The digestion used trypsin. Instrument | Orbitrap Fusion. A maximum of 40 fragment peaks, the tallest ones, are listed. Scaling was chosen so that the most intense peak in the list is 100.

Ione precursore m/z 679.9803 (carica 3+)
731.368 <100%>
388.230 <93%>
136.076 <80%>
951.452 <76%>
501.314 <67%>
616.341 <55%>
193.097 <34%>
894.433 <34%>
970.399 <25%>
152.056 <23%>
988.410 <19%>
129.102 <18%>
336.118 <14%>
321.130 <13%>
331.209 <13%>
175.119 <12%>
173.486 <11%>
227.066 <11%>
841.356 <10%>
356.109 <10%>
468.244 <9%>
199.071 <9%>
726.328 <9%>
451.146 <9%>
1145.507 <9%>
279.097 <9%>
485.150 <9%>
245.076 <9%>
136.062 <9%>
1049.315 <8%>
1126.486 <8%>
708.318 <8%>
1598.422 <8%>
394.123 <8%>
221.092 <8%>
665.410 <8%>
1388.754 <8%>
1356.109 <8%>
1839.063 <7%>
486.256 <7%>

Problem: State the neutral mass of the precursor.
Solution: From (m/z − 1.00728) × 3 we get 2036.919 Da.

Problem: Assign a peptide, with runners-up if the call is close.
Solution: EDEEKLDEVGYDDIGGVR - 99%

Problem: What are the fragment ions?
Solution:
136.076 → imm Y
175.119 → y1
193.097 → int(GY-CO)
221.092 → int(GY)
227.066 → b2-H2O
245.076 → b2
279.097 → int(YD)
331.209 → y3
336.118 → int(GYD)
356.109 → b3-H2O
388.230 → y4
394.123 → int(YDD)
451.146 → int(GYDD)
485.150 → b4-H2O
486.256 → int(EKLD)
501.314 → y5
616.341 → y6
726.328 → b6-H2O
731.368 → y7
841.356 → b7-H2O
894.433 → y8
951.452 → y9
970.399 → b8-H2O
988.410 → b8
1126.486 → b10-H2O

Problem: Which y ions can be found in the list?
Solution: y1, y3, y4, y5, y6, y7, y8 and y9.

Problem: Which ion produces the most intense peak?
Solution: The ion y7 accounts for m/z 731.368: the last 7 residues (DDIGGVR), charge 1+.